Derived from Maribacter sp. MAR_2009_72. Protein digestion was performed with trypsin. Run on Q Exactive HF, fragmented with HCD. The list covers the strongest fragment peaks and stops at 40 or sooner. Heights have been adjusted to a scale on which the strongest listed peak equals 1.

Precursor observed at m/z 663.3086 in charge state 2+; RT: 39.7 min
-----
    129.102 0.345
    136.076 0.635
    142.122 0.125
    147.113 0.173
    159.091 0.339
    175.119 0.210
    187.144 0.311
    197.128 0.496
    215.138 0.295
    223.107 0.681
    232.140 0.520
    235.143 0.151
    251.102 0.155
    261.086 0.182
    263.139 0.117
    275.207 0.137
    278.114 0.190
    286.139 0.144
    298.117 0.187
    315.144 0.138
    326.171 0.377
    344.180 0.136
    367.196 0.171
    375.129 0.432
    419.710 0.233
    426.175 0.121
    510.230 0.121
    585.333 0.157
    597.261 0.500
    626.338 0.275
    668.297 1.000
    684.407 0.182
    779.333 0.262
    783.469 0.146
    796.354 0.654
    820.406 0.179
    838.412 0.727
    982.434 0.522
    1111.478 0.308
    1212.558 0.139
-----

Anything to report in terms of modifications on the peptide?
Nope.

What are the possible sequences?
ITEWQASYDGR
Estimated confidence: near certain

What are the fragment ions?
175.119	y1
232.140	y2
510.230	y4
597.261	y5
668.297	y6
796.354	y7
982.434	y8
1111.478	y9
215.138	b2
344.180	b3
779.333	y7-NH3
197.128	b2-H2O
326.171	b3-H2O
187.144	a2
223.107	int SY-CO
251.102	int SY
315.144	int WQ
136.076	Imm-Y
159.091	Imm-W

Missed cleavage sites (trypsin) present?
None.